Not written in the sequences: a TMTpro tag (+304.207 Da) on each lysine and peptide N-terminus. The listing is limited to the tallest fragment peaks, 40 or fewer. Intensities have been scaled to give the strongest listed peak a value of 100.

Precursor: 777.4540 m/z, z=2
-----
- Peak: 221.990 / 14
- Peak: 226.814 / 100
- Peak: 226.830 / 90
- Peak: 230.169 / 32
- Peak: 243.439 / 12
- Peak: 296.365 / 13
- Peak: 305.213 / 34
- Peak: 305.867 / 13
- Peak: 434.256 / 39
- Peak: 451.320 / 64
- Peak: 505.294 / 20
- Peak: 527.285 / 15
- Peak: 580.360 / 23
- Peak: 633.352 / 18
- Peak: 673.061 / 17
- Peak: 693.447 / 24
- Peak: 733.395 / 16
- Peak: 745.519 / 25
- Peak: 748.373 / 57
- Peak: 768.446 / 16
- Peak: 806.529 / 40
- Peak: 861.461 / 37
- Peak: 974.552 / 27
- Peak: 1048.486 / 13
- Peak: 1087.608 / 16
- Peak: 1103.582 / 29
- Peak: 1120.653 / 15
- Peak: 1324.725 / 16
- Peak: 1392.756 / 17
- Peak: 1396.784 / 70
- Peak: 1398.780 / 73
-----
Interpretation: EAQDLLEK - 99%
Modified residues: only the fixed ones
Chemical formula: C56[13C]14H118N12[15N]4O22
Monoisotopic mass: 1552.8958 Da
Precursor error: -1.5 ppm
Bonds covered: 7 of 7
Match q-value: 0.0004
Measured neutral mass: 1552.893 Da
Identified fragments:
* 451.320 = y1
* 748.373 = b4
* 806.529 = y4
* 434.256 = b1
* 861.461 = b5
* 305.213 = whole tag
* 1103.582 = b7
* 974.552 = b6
* 693.447 = y3
* 580.360 = y2
* 505.294 = b2
* 633.352 = b3
* 768.446 = precursor-H2O^2
* 1120.653 = y7

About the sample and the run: The sample was digested using trypsin. Data acquired on Orbitrap Fusion Lumos.